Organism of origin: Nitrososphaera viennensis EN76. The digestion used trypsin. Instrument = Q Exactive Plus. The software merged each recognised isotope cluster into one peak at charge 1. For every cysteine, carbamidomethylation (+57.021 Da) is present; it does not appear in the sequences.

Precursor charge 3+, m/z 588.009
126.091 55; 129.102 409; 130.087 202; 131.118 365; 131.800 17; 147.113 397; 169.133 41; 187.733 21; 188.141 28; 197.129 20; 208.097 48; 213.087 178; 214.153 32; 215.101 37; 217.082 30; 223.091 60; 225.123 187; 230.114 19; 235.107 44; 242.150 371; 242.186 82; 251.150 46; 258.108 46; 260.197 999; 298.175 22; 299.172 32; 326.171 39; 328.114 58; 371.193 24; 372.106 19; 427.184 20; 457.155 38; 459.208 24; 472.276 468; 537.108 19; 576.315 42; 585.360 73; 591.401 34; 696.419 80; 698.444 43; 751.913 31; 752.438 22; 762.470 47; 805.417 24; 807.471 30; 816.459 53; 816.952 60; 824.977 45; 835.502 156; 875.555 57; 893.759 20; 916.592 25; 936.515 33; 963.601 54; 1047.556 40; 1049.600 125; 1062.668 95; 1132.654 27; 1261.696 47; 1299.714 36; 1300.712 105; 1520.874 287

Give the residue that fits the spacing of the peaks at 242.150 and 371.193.
The gap comes to 129.043. The residue that fits is glutamate (E), residue mass 129.043.

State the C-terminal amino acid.
Lysine, symbol K.

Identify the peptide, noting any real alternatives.
IQESEIVKHLLPDIK
Confidence in the match: firm

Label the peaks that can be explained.
y1+ = 147.113 | y2+ = 260.197 | y4+ = 472.276 | y5+ = 585.360 | y6+ = 698.444 | y7+ = 835.502 | y8+ = 963.601 | y9+ = 1062.668 | y12++ = 696.419 | y13+ = 1520.874 | b2+ = 242.150 | b3+ = 371.193 | b13++ = 751.913 | y1-H2O+ = 129.102 | y1-NH3+ = 130.087 | y2-H2O+ = 242.186 | y14-NH3++ = 816.459 | b2-NH3+ = 225.123 | b9-NH3+ = 1047.556 | a2+ = 214.153 | PD internal = 213.087 | ES internal = 217.082 | QE-CO internal = 230.114 | HL internal = 251.150 | QE internal = 258.108 | LPD internal = 326.171 | ESEI internal = 459.208

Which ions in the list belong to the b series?
b2, b3 and b13.

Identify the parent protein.
Small ribosomal subunit protein uS5 (rps5p, A0A060HQ02), residues 42 to 56.

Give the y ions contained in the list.
y1, y2, y4, y5, y6, y7, y8, y9, y12 and y13.

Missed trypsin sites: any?
Yes: after K8 (1 in all).